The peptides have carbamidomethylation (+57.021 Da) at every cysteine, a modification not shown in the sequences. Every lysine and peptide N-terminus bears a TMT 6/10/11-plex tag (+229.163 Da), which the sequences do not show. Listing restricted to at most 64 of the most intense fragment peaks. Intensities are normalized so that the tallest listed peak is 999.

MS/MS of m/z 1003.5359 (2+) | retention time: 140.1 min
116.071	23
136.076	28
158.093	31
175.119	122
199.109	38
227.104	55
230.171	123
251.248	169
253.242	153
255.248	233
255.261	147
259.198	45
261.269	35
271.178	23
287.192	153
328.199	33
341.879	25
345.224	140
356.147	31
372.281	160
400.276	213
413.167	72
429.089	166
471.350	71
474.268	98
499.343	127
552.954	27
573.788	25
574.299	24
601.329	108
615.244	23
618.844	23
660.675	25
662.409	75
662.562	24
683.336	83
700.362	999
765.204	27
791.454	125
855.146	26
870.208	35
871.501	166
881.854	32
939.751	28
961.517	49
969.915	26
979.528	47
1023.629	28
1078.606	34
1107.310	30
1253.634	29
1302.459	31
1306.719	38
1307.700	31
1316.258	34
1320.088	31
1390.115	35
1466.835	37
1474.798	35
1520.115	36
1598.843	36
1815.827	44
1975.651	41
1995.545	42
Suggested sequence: GLVYETSVLDPEEGIR (99%)
Mods: only the fixed ones | Molecular formula: C86[13C]4H145N20[15N]O30 | Calculated mass: 2005.0571 Da | Share of listed intensity explained: 59% | From protein: Citrate synthase (A0A3Q2GG68) | Position in protein: 80-95 | Protein's organism: Cyprinodon variegatus | Neutral mass: 2005.057 Da
Fragment matches:
* 175.12 = y1
* 345.22 = y3
* 474.27 = y4
* 700.36 = y6
* 287.19 = b1
* 400.28 = b2
* 499.34 = b3
* 662.41 = b4
* 791.45 = b5
* 979.53 = b7
* 1078.61 = b8
* 1306.72 = b10
* 158.09 = y1-17
* 271.18 = y2-17
* 328.20 = y3-17
* 683.34 = y6-17
* 961.52 = b7-18
* 259.20 = a1
* 372.28 = a2
* 471.35 = a3
* 199.11 = int PE-28
* 227.10 = int PE
* 356.15 = int PEE
* 413.17 = int PEEG
* 136.08 = immonium Y
* 230.17 = tag ion

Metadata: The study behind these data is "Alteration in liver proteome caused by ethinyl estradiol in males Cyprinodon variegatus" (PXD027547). The sample derives from Cyprinodon variegatus. Conditions of this sample: run type: fraction series; material: liver; sex: male; TMT mix: 5 ethinyl estradiol 100 ng/L pools and 5 solvent control (DMSO) pools; time: 7 days exposure. Proteolytic enzyme: trypsin. These spectra were measured on LTQ Orbitrap Elite.